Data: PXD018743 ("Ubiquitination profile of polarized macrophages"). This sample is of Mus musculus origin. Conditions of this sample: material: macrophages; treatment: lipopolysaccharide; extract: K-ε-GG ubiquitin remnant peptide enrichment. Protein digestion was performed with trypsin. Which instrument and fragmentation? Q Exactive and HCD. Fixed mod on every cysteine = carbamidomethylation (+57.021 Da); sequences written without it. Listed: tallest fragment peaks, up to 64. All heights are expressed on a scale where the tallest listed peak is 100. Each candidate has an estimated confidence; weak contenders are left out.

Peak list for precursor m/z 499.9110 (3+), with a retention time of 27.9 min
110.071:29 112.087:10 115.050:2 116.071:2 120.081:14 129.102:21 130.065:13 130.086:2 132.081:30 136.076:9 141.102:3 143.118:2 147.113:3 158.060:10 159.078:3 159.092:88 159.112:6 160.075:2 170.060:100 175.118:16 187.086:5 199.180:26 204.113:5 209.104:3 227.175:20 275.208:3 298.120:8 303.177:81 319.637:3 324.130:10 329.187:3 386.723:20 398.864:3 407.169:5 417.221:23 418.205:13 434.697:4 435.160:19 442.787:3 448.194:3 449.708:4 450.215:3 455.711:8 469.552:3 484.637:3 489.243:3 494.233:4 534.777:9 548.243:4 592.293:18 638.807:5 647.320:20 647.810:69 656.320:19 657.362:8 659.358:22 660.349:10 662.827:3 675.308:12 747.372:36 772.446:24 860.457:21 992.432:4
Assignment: WQDAHLSK[GG]DQR
How sure: near certain, 99%
Modified residues: a diglycine remnant of ubiquitin on K8
Theoretical neutral mass: 1496.7120 Da
Precursor error: -0.6 ppm
Share of listed intensity explained: 49%
Bond coverage: 8 of 10
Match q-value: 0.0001
Protein: DNA-directed RNA polymerase I subunit RPA1 (Polr1a, O35134)
Taxon: Mus musculus
Observed mass: 1496.711 Da
Order taken from the database: A4-H5, S7-K8
Ions assigned:
159.09 immonium W
303.18 y2
647.81 y10-NH3(2+)
747.37 y5
110.07 immonium H
860.46 y6
647.32 y10-H2O(2+)
656.32 y10(2+)
592.29 y9(2+)
175.12 y1
418.21 y3
324.13 int. DAH
112.09 immonium R-NH3
534.78 y8(2+)
298.12 b2-NH3
494.23 precursor-NH3(3+)
319.64 b5(2+)
209.10 int. AH